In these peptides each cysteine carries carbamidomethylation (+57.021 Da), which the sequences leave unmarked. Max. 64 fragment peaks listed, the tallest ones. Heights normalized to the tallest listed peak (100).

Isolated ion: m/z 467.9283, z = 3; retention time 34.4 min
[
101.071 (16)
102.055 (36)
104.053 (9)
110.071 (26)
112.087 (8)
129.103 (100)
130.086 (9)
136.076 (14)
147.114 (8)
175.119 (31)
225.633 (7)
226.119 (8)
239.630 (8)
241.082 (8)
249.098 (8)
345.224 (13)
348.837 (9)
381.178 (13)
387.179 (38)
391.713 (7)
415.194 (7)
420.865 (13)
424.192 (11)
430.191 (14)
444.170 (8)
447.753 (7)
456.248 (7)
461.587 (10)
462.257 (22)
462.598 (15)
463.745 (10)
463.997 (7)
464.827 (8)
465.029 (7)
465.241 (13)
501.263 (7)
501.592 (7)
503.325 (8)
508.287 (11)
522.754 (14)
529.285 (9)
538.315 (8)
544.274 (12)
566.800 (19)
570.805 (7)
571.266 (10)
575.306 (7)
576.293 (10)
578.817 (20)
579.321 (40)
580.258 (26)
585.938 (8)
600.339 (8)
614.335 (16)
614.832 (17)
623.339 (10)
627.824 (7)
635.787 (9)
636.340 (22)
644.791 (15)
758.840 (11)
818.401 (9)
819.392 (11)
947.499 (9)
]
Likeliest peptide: LRERPNQYVAR
Estimated confidence: 99%
Molecular formula: C60H100N22O17
Precursor mass error: -0.4 ppm
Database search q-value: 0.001
Stretches of unproven order: L1-R2, E3-N6
Identified fragments:
102.055 → immonium E
175.119 → y1
462.257 → precursor-NH3(3+)
636.340 → y5
578.817 → b9(2+)
566.800 → y9(2+)
614.832 → b10(2+)+i
614.335 → b10(2+)
101.071 → immonium Q
136.076 → immonium Y
345.224 → y3
508.287 → y4
529.285 → b8(2+)
112.087 → immonium R-NH3
538.315 → b4-NH3
447.753 → b7(2+)

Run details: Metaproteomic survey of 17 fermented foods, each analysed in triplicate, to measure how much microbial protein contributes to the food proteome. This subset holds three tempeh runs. Conditions of this sample: material: tempeh; extract: SDS lysate, S-Trap tryptic peptides. Peptides were generated by digestion with trypsin. MS/MS on Orbitrap Exploris 480, fragmentation by HCD.